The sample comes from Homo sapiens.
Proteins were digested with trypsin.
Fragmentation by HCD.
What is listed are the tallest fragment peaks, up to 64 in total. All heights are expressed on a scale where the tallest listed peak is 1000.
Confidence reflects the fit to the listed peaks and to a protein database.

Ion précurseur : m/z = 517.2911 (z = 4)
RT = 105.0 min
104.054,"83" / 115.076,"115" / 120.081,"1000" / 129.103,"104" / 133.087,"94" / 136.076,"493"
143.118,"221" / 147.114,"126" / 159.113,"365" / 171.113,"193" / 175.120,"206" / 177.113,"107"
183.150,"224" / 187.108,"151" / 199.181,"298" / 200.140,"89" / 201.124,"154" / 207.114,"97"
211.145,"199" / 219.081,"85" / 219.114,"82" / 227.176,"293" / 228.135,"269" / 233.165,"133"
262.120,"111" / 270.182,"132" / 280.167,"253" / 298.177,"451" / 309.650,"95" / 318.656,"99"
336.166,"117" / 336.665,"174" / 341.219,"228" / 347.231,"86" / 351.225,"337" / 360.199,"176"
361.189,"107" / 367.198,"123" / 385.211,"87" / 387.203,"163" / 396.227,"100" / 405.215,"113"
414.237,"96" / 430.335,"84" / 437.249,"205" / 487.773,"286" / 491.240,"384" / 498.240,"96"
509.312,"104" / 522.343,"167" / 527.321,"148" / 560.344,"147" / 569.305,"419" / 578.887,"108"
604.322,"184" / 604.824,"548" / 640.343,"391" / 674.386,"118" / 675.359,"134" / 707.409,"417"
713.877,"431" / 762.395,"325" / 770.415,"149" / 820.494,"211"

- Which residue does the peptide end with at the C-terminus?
  The residue is arginine (R).

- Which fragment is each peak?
  175.120 is y1 +R | 351.225 is y6^2 | 437.249 is y8^2 +GD | 487.773 is y9^2 +T | 569.305 is y10^2 +Y | 604.824 is y11^2 +A | 640.343 is y12^2 +A | 713.877 is y13^2 +F | 770.415 is y14^2 +L | 187.108 is b2 +SV | 414.237 is b4 +IN | 527.321 is b5 +L | 396.227 is b4-H2O | 509.312 is b5-H2O | 159.113 is a2 | 199.181 is LL-CO internal | 200.140 is IN-CO internal | 219.114 is FA internal | 227.176 is LL internal | 228.135 is IN internal | 341.219 is INL internal | 120.081 is immonium F | 136.076 is immonium Y

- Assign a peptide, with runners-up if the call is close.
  {"SVINLLFAAYTGDVSALRR": "almost certain"}